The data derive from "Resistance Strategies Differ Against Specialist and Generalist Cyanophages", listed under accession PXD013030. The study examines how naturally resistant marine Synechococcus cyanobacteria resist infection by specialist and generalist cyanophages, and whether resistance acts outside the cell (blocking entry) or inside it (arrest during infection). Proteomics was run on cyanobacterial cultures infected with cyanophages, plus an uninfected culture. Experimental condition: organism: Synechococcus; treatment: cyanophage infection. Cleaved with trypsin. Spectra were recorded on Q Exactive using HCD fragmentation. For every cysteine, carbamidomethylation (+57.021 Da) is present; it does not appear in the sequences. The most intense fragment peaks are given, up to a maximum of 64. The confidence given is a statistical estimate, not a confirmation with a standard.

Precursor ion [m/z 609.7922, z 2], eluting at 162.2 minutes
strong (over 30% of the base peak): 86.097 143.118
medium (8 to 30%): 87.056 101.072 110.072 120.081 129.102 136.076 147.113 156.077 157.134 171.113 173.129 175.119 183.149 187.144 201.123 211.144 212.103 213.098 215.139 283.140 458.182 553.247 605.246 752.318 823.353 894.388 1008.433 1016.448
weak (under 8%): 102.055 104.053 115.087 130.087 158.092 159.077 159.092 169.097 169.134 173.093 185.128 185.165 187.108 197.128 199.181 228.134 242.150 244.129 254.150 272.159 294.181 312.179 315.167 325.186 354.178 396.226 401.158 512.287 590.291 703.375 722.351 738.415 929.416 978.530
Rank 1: LPNAAFFGGMGH (99%)
Modified residues: none | Calculated mass: 1217.5652 Da | Precursor mass error: +3.8 ppm | Bonds covered: 10 of 11 | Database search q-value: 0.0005 | Residues the ladder does not order: G9-M10
Peak assignments: 86.097: imm. L/I; 87.056: imm. N; 104.053: imm. M; 110.072: imm. H; 120.081: imm. F; 156.077: y1; 183.149: a2; 211.144: b2; 212.103: PN internal; 213.098: y2; 283.140: PNA internal; 325.186: b3; 354.178: PNAA internal; 396.226: b4; 401.158: y4; 458.182: y5; 553.247: y11²⁺; 605.246: y6; 752.318: y7; 823.353: y8; 894.388: y9; 1008.433: y10